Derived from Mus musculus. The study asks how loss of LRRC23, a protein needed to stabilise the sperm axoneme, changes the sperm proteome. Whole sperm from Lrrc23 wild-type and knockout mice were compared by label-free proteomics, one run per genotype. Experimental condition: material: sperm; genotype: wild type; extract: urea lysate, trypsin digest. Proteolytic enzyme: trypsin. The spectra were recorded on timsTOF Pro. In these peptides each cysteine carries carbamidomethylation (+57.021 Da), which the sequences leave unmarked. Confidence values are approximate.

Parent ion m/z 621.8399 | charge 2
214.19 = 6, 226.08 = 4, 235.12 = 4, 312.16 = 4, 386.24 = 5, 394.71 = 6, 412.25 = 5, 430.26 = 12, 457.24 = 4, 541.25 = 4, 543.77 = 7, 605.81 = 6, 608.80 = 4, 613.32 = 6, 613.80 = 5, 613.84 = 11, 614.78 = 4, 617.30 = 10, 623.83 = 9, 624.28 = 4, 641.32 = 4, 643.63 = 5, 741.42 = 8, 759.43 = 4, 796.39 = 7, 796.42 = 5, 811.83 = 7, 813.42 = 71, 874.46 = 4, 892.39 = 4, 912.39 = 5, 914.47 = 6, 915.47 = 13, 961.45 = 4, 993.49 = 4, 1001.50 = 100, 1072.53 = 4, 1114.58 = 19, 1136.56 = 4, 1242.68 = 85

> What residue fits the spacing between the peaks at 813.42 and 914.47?
The separation is 101.05, consistent with threonine (T) at residue mass 101.05.

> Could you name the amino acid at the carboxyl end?
Arginine, R.

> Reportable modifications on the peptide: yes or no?
Modifications to report: none.

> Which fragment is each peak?
617.30 -> y5+, 813.42 -> y7+, 914.47 -> y8+, 1001.50 -> y9+, 1114.58 -> y10+, 430.26 -> b4+, 741.42 -> b7+, 796.39 -> y7-NH3+, 412.25 -> b4-H2O+, 214.19 -> a2+, 1242.68 -> precursor+, 312.16 -> PVD internal

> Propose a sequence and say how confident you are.
KISTPVDVNNR
Estimated probability: 99%